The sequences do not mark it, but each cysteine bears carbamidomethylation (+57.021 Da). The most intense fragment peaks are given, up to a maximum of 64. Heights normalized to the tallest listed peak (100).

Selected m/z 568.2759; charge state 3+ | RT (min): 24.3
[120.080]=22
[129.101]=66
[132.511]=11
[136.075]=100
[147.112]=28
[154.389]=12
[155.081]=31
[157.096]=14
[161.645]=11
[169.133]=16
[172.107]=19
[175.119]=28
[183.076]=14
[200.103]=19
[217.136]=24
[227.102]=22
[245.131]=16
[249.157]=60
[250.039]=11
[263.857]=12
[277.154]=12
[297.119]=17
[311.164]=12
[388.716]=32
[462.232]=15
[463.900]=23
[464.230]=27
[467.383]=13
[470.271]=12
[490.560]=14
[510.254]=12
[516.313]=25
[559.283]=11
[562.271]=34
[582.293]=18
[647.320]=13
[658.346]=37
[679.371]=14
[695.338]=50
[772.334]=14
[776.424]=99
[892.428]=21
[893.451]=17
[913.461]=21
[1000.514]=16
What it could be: {"QANPEYSHPYLVER": "99%"}
Modifications: none | Calculated monoisotopic mass: 1701.8111 Da | Precursor mass error: -3.1 ppm | Explained intensity: 52% | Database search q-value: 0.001 | Observed mass: 1701.806 Da | Termini: one end was not made by the enzyme | Residues the ladder does not order: Q1-A2, P4-E5, S7-H8, L11-E13
Peak identities:
  136.075 immonium Y
  172.107 a2
  175.119 y1
  183.076 b2-NH3
  200.103 b2
  227.102 internal-PE
  249.157 internal-YL-CO
  277.154 internal-YL
  297.119 b3-NH3
  388.716 y6++
  516.313 y4
  562.271 precursor-H2O+++
  582.293 y9++
  679.371 y5
  695.338 y11++
  776.424 y6
  1000.514 y8

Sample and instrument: Proteins were digested with trypsin. The spectra come from Orbitrap Exploris 480, and fragmentation was by HCD.